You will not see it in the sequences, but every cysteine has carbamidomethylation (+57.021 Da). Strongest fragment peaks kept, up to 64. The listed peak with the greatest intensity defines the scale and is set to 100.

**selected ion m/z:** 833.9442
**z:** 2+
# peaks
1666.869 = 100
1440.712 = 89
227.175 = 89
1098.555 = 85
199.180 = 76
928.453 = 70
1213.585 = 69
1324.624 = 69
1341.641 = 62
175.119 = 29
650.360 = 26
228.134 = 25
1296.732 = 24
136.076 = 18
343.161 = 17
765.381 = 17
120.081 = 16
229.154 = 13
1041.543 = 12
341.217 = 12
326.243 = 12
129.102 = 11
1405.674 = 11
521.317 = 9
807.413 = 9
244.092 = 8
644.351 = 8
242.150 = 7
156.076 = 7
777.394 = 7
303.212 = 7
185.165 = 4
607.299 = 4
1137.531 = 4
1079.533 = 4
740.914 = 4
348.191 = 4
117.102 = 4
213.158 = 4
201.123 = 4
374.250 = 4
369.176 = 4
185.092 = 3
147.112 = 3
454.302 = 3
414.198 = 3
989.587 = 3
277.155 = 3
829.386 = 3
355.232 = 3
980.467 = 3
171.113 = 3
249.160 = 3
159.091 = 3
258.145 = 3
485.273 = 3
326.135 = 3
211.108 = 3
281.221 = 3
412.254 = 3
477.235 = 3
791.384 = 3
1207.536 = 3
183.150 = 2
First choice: IIVQDGIYDEFAKR (prob. 99%)
Theoretical neutral mass: 1665.8726 Da | Explained intensity: 85% | Protein: Succinate-semialdehyde dehydrogenase (NEMVEDRAFT_v1g162370, A7RT61) | Location: 298-311 | Organism: Nematostella vectensis | Precursor neutral mass: 1665.874 Da
Peak assignments: y1 (175.119), y2 (303.212), y3 (374.250), y4 (521.317), y5 (650.360), y6 (765.381), y7 (928.453), y8 (1041.543), y9 (1098.555), y10 (1213.585), y10(2+) (607.299), y11 (1341.641), y12 (1440.712), y13(2+) (777.394), b2 (227.175), b3 (326.243), b4 (454.302), y11-17 (1324.624), a2 (199.180), precursor (1666.869), internal-GI (171.113), internal-IV-28 (185.165), internal-IV (213.158), internal-VQ (228.134), internal-QD (244.092), internal-IY-28 (249.160), internal-IY (277.155), internal-IVQ (341.217), internal-VQD (343.161), internal-QDGI (414.198), imm(F) (120.081), imm(Y) (136.076)

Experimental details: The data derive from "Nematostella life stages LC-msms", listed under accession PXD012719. The sample was obtained from Nematostella vectensis. Proteolytic enzyme: trypsin. What were the spectra measured on? Q Exactive. Note that fragments of known charge are reported as if singly charged.